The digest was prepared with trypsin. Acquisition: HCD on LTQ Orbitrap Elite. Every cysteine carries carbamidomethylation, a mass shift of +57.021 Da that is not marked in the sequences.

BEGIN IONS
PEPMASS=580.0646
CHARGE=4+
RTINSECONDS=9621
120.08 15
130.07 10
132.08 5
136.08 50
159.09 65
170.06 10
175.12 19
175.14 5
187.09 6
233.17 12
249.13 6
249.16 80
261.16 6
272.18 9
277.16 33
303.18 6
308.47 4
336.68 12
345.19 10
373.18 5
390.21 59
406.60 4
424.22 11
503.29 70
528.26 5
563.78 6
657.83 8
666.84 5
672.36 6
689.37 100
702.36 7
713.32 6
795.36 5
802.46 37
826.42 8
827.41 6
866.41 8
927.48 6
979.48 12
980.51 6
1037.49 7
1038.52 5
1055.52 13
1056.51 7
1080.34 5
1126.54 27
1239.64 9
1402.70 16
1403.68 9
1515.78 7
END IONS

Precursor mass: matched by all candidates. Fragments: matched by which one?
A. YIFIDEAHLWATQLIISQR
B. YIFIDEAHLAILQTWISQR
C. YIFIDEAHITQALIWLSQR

Answer: C
Matched b and y ion counts: 6 for A, 8 for B and 11 for C.

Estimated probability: 99%
Assigned peaks:
y5 689.37
a2 249.16
y4 503.29
imm(W) 159.09
y3 390.21
imm(Y) 136.08
y6 802.46
b2 277.16
y1 175.12
b12 1402.70
imm(F) 120.08
internal IF-CO 233.17
y5-NH3^2+ 336.68
b3 424.22
y5^2+ 345.19
b11-NH3^2+ 657.83
b13 1515.78
y2 303.18
internal IF 261.16
y3-NH3 373.18